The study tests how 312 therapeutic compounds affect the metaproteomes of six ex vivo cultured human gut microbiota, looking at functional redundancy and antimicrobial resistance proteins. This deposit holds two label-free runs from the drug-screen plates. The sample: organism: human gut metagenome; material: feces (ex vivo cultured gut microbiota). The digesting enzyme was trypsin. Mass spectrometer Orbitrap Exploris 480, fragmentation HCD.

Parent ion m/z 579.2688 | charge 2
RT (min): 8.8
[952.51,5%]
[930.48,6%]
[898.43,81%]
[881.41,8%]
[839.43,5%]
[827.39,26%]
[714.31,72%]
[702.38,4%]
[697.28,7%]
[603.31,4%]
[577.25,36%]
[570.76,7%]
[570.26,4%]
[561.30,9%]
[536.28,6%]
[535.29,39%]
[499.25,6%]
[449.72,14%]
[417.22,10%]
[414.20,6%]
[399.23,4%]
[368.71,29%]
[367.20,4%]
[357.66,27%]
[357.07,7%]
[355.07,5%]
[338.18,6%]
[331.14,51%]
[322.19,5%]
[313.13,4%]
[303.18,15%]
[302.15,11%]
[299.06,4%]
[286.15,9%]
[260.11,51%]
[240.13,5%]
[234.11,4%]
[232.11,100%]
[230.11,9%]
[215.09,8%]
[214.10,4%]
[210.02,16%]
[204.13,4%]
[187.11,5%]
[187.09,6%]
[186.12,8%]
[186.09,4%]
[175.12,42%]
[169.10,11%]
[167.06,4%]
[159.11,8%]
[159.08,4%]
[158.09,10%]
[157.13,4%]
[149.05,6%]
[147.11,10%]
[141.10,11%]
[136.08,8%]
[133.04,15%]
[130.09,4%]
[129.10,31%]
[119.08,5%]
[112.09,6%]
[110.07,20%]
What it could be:
1) C[Carbamidomethyl]VALHC[Carbamidomethyl]NQR (almost certain, 99%)
PTMs: carbamidomethylation on C1 and carbamidomethylation on C6
Monoisotopic mass: 1156.5230 Da
Bonds covered: 8 of 8
Stretches of unproven order: none
Peaks accounted for: 175.12 is y1 | 303.18 is y2 | 417.22 is y3 | 577.25 is y4 | 714.31 is y5 | 357.66 is y5^2+ | 827.39 is y6 | 414.20 is y6^2+ | 898.43 is y7 | 449.72 is y7^2+ | 499.25 is y8^2+ | 260.11 is b2 | 331.14 is b3 | 158.09 is y1-NH3 | 286.15 is y2-NH3 | 697.28 is y5-NH3 | 881.41 is y7-NH3 | 313.13 is b3-H2O | 133.04 is a1 | 232.11 is a2 | 570.26 is p-H2O^2+ | 570.76 is p-NH3^2+ | 322.19 is ALH internal | 110.07 is immonium H | 112.09 is immonium R-NH3